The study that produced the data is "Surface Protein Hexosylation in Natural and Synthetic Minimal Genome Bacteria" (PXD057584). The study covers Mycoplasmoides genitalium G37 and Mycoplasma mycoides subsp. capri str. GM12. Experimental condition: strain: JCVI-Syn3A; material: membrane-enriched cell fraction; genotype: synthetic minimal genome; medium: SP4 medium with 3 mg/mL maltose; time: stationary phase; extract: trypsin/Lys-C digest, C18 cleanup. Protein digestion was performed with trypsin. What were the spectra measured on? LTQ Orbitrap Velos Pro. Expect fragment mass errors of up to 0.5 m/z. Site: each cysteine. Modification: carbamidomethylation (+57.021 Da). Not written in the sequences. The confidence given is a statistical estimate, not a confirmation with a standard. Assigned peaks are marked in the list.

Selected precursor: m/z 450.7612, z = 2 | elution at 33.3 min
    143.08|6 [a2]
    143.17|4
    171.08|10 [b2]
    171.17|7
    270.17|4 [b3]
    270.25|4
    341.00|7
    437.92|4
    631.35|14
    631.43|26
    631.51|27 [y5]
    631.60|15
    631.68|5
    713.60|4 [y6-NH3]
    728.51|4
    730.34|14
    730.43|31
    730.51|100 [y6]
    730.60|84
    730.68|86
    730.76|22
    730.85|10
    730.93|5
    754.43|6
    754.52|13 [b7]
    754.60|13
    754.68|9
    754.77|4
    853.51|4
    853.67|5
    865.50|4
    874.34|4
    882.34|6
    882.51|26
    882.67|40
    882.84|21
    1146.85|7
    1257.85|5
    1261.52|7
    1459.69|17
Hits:
* AVVNEIQK (prob. 90%)
Modifications: none
Formula: C39H69N11O13
Monoisotopic mass: 899.5076 Da
Explained intensity: 24%
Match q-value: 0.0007
Protein match: IstB-like ATP binding family protein (TS59_0675, A0AAE2JTN0)
Location: 113-120
Residues the ladder does not order: A1-V2, N4-Q7